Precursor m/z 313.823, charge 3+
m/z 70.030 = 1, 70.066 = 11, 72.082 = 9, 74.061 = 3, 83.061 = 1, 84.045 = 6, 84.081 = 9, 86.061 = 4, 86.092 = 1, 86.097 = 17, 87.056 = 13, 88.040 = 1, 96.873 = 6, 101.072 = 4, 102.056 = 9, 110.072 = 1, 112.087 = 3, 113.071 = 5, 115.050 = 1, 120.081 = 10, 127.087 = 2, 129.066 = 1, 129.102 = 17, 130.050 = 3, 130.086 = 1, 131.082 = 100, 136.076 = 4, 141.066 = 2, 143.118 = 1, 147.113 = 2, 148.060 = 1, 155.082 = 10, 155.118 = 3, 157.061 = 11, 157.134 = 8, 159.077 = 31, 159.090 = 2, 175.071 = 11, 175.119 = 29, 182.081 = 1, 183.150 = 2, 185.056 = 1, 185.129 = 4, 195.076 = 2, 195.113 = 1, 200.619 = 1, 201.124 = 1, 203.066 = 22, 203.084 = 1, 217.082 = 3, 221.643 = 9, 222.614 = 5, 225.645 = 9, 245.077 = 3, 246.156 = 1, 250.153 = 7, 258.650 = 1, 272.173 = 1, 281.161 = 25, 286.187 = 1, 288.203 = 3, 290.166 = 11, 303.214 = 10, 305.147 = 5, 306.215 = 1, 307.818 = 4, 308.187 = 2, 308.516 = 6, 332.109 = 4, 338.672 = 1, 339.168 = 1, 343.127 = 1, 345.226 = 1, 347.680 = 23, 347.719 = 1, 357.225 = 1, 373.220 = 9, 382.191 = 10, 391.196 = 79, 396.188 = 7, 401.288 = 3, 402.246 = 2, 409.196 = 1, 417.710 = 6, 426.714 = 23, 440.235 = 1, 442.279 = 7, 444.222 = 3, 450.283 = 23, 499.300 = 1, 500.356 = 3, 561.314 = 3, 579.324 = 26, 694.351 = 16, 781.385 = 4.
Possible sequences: {"SASDEFKR": "confident"}
Modified residues: none; Chemical formula: C39H62N12O15; Calculated monoisotopic mass: 938.4458 Da; Intensity explained: 68%; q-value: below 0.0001
Fragment annotation:
- imm E-18, 84.05
- imm K-17, 84.08
- imm D, 88.04
- imm E, 102.06
- imm R-17, 112.09
- imm F, 120.08
- a2, 131.08
- b2-18, 141.07
- b2, 159.08
- int. SD-28, 175.07
- y1, 175.12
- int. SD-18, 185.06
- int. SD, 203.07
- int. DE-28, 217.08
- y3^2, 225.65
- int. DE, 245.08
- y4-18^2, 281.16
- y2-17, 286.19
- y4^2, 290.17
- y2, 303.21
- precursor-18^3, 307.82
- int. SDE, 332.11
- y5-18^2, 338.67
- y5-17^2, 339.17
- b4-18, 343.13
- y5^2, 347.68
- y6-18^2, 382.19
- y6^2, 391.20
- y7-18^2, 417.71
- y7^2, 426.71
- y3, 450.28
- y4-18, 561.31
- y4, 579.32
- y5, 694.35
- y6, 781.39

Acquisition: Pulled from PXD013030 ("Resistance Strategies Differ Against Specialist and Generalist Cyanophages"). The sample: organism: Synechococcus; treatment: cyanophage infection. Proteins were digested with trypsin. The measurements used Q Exactive as the mass spectrometer and HCD for fragmentation.